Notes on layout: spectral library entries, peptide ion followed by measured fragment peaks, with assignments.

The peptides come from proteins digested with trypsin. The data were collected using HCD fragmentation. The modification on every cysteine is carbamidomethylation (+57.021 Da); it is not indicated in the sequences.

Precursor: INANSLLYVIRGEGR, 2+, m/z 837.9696
120.081	100	?
127.086	24	?
129.102	80	?
130.065	13	?
130.086	21	?
136.075	75	Y immonium
141.065	13	?
141.101	18	?
147.113	36	?
155.081	10	?
156.076	10	?
157.133	10	?
158.092	33	y1-NH3
159.091	34	?
169.096	13	?
173.128	71	?
175.119	88	y1
181.096	10	?
182.128	12	?
183.112	49	?
183.149	10	?
186.087	32	?
197.128	13	?
199.107	14	?
200.139	17	a2
201.123	43	?
202.082	11	?
211.107	16	b2-NH3
213.087	12	?
215.113	12	y2-NH3
215.138	14	?
217.098	11	?
226.118	17	?
227.102	16	?
228.133	75	b2
229.117	14	?
232.140	77	y2
235.117	14	?
235.144	11	?
249.160	10	?
254.150	13	?
255.108	11	?
260.196	11	?
268.165	12	?
277.118	10	?
277.151	10	?
297.155	11	internal-NSL-H2O
299.170	17	b3
314.206	11	internal-SLL
315.166	10	internal-NSL
342.203	39	?
368.194	10	?
395.228	13	?
418.204	24	y4
506.269	18	?
670.362	15	y6-NH3
769.432	13	y7-NH3
781.426	10	y14(2+)
829.458	13	parent-NH3(2+)
889.488	14	?
932.493	23	y8-NH3
1045.578	21	y9-NH3
1158.664	10	y10-NH3
1415.790	10	?
Match probability: 99%